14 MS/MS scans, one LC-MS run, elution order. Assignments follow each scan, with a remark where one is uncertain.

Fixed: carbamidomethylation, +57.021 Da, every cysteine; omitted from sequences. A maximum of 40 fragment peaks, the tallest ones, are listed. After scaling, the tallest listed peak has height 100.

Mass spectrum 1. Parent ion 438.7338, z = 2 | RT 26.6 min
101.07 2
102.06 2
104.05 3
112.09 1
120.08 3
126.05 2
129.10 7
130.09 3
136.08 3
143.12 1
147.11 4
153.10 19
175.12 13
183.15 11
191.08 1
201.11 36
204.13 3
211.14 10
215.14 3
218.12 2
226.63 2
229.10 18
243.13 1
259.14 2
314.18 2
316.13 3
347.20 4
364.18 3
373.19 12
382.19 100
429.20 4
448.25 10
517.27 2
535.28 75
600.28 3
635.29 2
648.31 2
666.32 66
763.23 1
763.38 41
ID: IPMSTATR, probability 0.99
Chemical formula: C36H65N11O12S
Precursor error: -0.5 ppm
Explained intensity: 85%
Cleavages seen: 6 of 7
Peak annotations: y1 (175.12); y3 (347.20); y4 (448.25); y5 (535.28); y6 (666.32); y7 (763.38); y7++ (382.19); b2 (211.14); y2-NH3 (259.14); y5-H2O (517.27); y6-H2O (648.31); y7-H2O++ (373.19); a2 (183.15); PM-CO internal (201.11); PM internal (229.10); PMS internal (316.13); imm. M (104.05); imm. R-NH3 (112.09)

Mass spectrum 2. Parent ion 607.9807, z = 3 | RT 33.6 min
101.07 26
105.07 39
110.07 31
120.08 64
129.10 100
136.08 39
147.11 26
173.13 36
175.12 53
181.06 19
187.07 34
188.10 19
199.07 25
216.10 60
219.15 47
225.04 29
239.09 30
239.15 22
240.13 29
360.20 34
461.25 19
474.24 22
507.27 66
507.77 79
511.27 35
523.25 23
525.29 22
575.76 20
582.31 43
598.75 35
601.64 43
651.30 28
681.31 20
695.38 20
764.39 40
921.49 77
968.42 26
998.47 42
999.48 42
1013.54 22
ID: QSGEELQKPELAAQHR via the M+1 peak, probability 0.90
Chemical formula: C76H125N25O27
Explained intensity: 32%
Cleavages seen: 7 of 15
Taxon: Marchantia polymorpha
Peak annotations: y1 (175.12); y4 (511.27); y5 (582.31); y6 (695.38); y8 (921.49); y8++ (461.25); y9++ (525.29); b2 (216.10); b2-NH3 (199.07); a1 (101.07); a2 (188.10); parent-H2O+++ (601.64); imm. H (110.07)

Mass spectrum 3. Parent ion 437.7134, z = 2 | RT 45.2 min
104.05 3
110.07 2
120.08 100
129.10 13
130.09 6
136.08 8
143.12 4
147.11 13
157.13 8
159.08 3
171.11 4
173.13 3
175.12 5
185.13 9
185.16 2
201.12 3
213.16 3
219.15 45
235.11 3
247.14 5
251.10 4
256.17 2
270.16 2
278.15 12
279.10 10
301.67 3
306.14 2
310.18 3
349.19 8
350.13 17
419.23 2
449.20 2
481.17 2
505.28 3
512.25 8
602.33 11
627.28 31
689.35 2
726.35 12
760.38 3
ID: FVDYAMK via the M+1 peak, probability 0.99
Chemical formula: C41H60N8O11S
Explained intensity: 79%
Cleavages seen: 6 of 6
Peak annotations: y1 (147.11); y2 (278.15); y3 (349.19); y4 (512.25); y5 (627.28); y6 (726.35); b2 (247.14); y1-H2O (129.10); y1-NH3 (130.09); a2 (219.15); YA internal (235.11); DY-CO internal (251.10); DY internal (279.10); DYA internal (350.13); VDYA internal (449.20); DYAM internal (481.17); imm. M (104.05); imm. F (120.08); imm. Y (136.08)

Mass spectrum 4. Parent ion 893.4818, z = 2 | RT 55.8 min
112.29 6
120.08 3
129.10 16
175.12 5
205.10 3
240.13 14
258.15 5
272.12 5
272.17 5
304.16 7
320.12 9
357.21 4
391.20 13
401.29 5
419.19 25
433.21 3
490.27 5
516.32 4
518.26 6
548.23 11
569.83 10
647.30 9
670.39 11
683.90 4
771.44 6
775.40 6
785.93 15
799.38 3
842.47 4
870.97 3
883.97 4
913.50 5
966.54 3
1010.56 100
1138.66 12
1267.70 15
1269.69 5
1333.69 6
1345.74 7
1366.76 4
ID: VDGFVEKPAATPVTTPR via the M+1 peak, probability 0.99
Chemical formula: C80H129N21O25
Explained intensity: 82%
Cleavages seen: 12 of 16
Taxon: Marchantia polymorpha
Peak annotations: y1 (175.12); y2 (272.17); y6 (670.39); y7 (771.44); y8 (842.47); y9 (913.50); y10 (1010.56); y11 (1138.66); y11++ (569.83); y12 (1267.70); y13 (1366.76); y13++ (683.90); y15++ (785.93); b3 (272.12); b4 (419.19); b5 (518.26); b6 (647.30); b7 (775.40); a4 (391.20); a5 (490.27); parent-H2O++ (883.97); GF internal (205.10); PAA internal (240.13); EK internal (258.15); GFV internal (304.16); DGF internal (320.12); VEK internal (357.21); GFVE internal (433.21); imm. F (120.08)

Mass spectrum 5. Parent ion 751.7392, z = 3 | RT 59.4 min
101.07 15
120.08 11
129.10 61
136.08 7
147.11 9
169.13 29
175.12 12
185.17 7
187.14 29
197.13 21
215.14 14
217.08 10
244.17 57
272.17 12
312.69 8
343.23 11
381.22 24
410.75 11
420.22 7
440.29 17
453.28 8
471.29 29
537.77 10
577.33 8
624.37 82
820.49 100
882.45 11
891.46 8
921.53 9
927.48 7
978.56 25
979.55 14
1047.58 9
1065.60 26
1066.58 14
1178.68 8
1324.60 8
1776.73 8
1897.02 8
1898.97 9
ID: TLKQPASGSGM[Oxidation]LSGTPVPSPVPK via the M+1 peak, probability 0.98
Chemical formula: C98H166N26O32S
Explained intensity: 78%
Cleavages seen: 11 of 22
Taxon: Marchantia polymorpha
Peak annotations: y1 (147.11); y2 (244.17); y4 (440.29); y6 (624.37); y6++ (312.69); y8 (820.49); y8++ (410.75); y10 (978.56); y11 (1065.60); y12 (1178.68); y19++ (891.46); b2 (215.14); b3 (343.23); b4 (471.29); b11++ (537.77); y1-H2O (129.10); y11-H2O (1047.58); y19-H2O++ (882.45); b2-H2O (197.13); b4-H2O (453.28); a2 (187.14); PVPS internal (381.22); PVPSPV internal (577.33); imm. Q (101.07)

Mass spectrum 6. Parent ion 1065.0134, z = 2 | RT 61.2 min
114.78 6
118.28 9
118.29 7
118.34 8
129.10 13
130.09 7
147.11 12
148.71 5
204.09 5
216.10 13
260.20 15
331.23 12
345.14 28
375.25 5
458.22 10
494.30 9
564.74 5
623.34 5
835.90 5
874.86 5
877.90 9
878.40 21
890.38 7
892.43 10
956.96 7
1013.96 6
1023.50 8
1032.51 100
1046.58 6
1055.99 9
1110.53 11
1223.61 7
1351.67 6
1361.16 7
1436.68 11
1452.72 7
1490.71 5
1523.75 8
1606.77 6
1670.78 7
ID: TNEIM[Oxidation]ATQISERDEYALK via the M+1 peak, probability 0.99
Chemical formula: C89H146N24O34S
Explained intensity: 72%
Cleavages seen: 14 of 17
Taxon: Marchantia polymorpha
Peak annotations: y1 (147.11); y2 (260.20); y3 (331.23); y4 (494.30); y5 (623.34); y8 (1023.50); y9 (1110.53); y10 (1223.61); y11 (1351.67); y12 (1452.72); y13 (1523.75); y14 (1670.78); y14++ (835.90); y15++ (892.43); y16++ (956.96); b2 (216.10); b3 (345.14); b4 (458.22); y1-H2O (129.10); y1-NH3 (130.09); b15-H2O++ (890.38); parent-CH4SO++ (1032.51); parent-NH3++ (1055.99)

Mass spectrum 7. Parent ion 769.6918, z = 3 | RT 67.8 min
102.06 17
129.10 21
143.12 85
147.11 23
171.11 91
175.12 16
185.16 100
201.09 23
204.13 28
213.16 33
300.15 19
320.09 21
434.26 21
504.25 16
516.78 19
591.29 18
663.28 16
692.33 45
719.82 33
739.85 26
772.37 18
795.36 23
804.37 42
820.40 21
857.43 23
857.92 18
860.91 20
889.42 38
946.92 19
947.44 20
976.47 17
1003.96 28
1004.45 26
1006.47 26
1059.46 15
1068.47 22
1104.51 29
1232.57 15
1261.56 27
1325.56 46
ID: VAENDGLEM[Oxidation]VQQHEFESSIK via the M+1 peak, probability 0.98
Chemical formula: C97H152N26O37S
Explained intensity: 53%
Cleavages seen: 12 of 19
Peak annotations: y1 (147.11); y4 (434.26); y8 (976.47); y9 (1104.51); y10 (1232.57); y12++ (739.85); y13++ (804.37); y14++ (860.91); y15++ (889.42); y16++ (946.92); y17++ (1003.96); y18++ (1068.47); b2 (171.11); b3 (300.15); y1-H2O (129.10); y13-CH4SO++ (772.37); y13-H2O++ (795.36); y18-H2O++ (1059.46); a2 (143.12); AE internal (201.09); imm. E (102.06)

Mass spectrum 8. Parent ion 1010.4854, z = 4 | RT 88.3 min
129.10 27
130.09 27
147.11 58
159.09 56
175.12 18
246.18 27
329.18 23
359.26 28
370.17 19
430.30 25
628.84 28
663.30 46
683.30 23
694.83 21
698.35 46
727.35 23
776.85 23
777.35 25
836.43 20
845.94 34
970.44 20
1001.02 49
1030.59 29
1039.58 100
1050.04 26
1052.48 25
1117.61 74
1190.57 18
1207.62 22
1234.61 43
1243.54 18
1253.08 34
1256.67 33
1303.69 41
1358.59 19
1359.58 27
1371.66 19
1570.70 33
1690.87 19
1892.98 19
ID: KGPADTQPSSNGNASSAPNGTPGAAEQELWSETQELALVK via the M+1 peak, probability 0.50 / KGPADTQPSSNGNASSAPN[Deamidated]GTPGAAEQELWSETQELALVK, probability 0.35
The extra dalton could be deamidation or an isotope peak.
Peak annotations (first sequence): y1 (147.11); y2 (246.18); y3 (359.26); y4 (430.30); y10 (1117.61); y11 (1303.69); y19++ (1050.04); y23++ (1234.61); b7 (698.35); b14++ (663.30); b17 (1570.70); b21++ (970.44); y1-H2O (129.10); y1-NH3 (130.09); b17-H2O++ (776.85); b17-NH3++ (777.35); SAPN internal (370.17); imm. W (159.09)

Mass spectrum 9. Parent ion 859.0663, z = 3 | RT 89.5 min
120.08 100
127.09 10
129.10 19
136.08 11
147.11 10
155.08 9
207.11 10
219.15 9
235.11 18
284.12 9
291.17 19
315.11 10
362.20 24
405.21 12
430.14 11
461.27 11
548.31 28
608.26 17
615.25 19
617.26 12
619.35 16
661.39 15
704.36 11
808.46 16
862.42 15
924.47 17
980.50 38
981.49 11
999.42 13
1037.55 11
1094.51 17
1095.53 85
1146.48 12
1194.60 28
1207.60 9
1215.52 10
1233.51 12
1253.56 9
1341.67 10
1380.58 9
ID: GPCDGKPDATFSFVDGDFLSVASGK via the M+1 peak, probability 0.99
Chemical formula: C113H168N28O39S
Explained intensity: 78%
Cleavages seen: 17 of 24
Peak annotations: y1 (147.11); y3 (291.17); y4 (362.20); y5 (461.27); y6 (548.31); y7 (661.39); y8 (808.46); y10 (980.50); y11 (1095.53); y12 (1194.60); y13 (1341.67); b2 (155.08); b3 (315.11); b4 (430.14); b6 (615.25); b10 (999.42); b11 (1146.48); b12 (1233.51); b12++ (617.26); b13 (1380.58); y1-H2O (129.10); b12-H2O++ (608.26); a2 (127.09); FS-CO internal (207.11); FS internal (235.11); PDA internal (284.12); imm. F (120.08)

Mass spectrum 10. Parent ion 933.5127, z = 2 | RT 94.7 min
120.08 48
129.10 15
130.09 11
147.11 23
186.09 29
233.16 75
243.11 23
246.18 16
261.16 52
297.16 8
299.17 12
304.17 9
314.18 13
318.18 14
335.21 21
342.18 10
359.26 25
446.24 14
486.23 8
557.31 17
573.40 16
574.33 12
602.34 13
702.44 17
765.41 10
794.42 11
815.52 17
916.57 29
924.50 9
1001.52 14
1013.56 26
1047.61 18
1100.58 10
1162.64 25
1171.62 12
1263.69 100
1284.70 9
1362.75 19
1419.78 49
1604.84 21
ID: FLGQGVTDMTIETILVK via the M+1 peak, probability 0.99
Chemical formula: C84H141N19O26S
Explained intensity: 81%
Cleavages seen: 14 of 16
Peak annotations: y1 (147.11); y2 (246.18); y3 (359.26); y5 (573.40); y6 (702.44); y7 (815.52); y8 (916.57); y9 (1047.61); y10 (1162.64); y11 (1263.69); y12 (1362.75); y13 (1419.78); y15 (1604.84); b2 (261.16); b3 (318.18); b4 (446.24); y1-H2O (129.10); y1-NH3 (130.09); y14-H2O++ (765.41); y15-NH3++ (794.42); b5-NH3 (486.23); a2 (233.16); parent-NH3++ (924.50); GQ internal (186.09); GQG internal (243.11); LGQ internal (299.17); GQGV internal (342.18); imm. F (120.08)

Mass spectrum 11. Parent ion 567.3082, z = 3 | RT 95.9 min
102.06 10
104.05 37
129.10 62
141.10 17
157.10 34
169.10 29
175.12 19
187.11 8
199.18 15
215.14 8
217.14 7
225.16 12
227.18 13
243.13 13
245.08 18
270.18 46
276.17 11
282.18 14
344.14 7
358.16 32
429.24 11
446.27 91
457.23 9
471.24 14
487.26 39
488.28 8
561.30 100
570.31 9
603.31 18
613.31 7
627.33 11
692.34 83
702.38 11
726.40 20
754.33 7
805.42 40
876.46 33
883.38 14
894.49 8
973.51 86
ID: GVLLEDVPALMDGLTR via the M+1 peak, probability 0.99
Chemical formula: C74H127N19O24S
Explained intensity: 89%
Cleavages seen: 11 of 15
Taxon: Marchantia polymorpha
Peak annotations: y1 (175.12); y2 (276.17); y4 (446.27); y5 (561.30); y6 (692.34); y7 (805.42); y8 (876.46); y9 (973.51); y9++ (487.26); b2 (157.10); b3 (270.18); b6 (627.33); b7 (726.40); b9 (894.49); a2 (129.10); PA-CO internal (141.10); PA internal (169.10); LL-CO internal (199.18); LT internal (215.14); LL internal (227.18); LE internal (243.13); ED internal (245.08); PAL internal (282.18); EDV internal (344.14); LED internal (358.16); LEDV internal (457.23); LLED internal (471.24); imm. E (102.06); imm. M (104.05)

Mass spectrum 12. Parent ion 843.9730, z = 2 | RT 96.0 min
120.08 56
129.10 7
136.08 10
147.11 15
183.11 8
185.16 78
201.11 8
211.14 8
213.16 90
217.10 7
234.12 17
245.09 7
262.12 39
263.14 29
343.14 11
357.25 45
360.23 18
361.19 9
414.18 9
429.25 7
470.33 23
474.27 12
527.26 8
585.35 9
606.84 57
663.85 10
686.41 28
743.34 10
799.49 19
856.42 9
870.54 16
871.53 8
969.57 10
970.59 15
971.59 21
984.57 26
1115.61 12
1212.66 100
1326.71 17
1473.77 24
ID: IVFNPMNAITDLPLK via the M+1 peak, probability 0.99
Chemical formula: C78H128N18O21S
Explained intensity: 82%
Cleavages seen: 11 of 14
Peak annotations: y1 (147.11); y3 (357.25); y4 (470.33); y5 (585.35); y6 (686.41); y7 (799.49); y9 (984.57); y10 (1115.61); y11 (1212.66); y11++ (606.84); y12 (1326.71); y12++ (663.85); y13 (1473.77); b2 (213.16); b3 (360.23); b4 (474.27); y1-H2O (129.10); a2 (185.16); LP internal (211.14); FN-CO internal (234.12); FN internal (262.12); NPM internal (343.14); VFN internal (361.19); PMNA internal (414.18); PMNAI internal (527.26); imm. F (120.08)

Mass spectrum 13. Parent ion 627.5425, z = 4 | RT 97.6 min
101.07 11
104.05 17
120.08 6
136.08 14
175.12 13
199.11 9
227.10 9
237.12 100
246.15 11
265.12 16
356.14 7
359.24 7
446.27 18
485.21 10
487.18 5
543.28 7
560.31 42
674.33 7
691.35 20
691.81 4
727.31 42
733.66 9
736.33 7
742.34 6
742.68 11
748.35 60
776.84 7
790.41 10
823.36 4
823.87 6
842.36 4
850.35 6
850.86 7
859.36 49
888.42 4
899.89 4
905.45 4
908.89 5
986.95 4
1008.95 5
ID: TYPEEMIQTGISTIDVMNSIAR with a calcium ion in place of two protons (+37.947 Da) (unlocalised), probability 0.40
Peak annotations: y1 (175.12); y2 (246.15); y3 (359.24); y4 (446.27); y5 (560.31); y6 (691.35); y7 (790.41); b2 (265.12); y5-NH3 (543.28); y6-NH3 (674.33); a2 (237.12); PE-CO internal (199.11); PE internal (227.10); PEE internal (356.14); PEEM internal (487.18); imm. Q (101.07); imm. M (104.05); imm. Y (136.08)

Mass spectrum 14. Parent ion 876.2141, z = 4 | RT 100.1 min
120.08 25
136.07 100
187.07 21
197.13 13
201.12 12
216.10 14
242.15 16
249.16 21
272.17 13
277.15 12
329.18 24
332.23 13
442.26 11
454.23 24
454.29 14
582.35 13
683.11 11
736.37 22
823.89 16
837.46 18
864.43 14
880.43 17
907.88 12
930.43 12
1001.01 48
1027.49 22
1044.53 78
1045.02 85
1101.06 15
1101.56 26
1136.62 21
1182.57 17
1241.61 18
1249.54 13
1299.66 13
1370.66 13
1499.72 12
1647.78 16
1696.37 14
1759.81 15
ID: QLLVQTPGLGEYISGAILFEETLYQSTTDGKK via the M+2 peak, probability 0.90
Chemical formula: C158H251N37O52
Explained intensity: 77%
Cleavages seen: 17 of 31
Taxon: Marchantia polymorpha
Peak annotations: y3 (332.23); y7 (736.37); y8 (864.43); y9 (1027.49); y11 (1241.61); y12 (1370.66); y13 (1499.72); y14++ (823.89); y15++ (880.43); y18++ (1001.01); y19++ (1044.53); y20++ (1101.06); y21++ (1182.57); b2 (242.15); b4 (454.29); b5 (582.35); b8 (837.46); b11 (1136.62); b12 (1299.66); GE internal (187.07); IS internal (201.12); QS internal (216.10); YI-CO internal (249.16); YI internal (277.15); VQT internal (329.18); LVQT internal (442.26); PGLGE internal (454.23); imm. F (120.08); imm. Y (136.07); y20++ M+1 (1101.56)

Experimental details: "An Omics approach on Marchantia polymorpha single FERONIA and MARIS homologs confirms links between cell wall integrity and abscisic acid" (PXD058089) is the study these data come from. Sample from Marchantia polymorpha. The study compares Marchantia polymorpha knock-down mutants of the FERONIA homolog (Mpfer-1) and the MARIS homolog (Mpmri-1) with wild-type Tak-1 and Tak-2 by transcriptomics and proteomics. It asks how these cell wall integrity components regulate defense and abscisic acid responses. Experimental condition: run type: fraction series; material: thallus with rhizoids; pooled conditions: Tak-1, Tak-2, Mpfer-1, Mpmri-1; extract: strong cation exchange fractionation; fraction: SCX fraction 7. Digest: trypsin. Instrument and fragmentation method: Q Exactive Plus, HCD.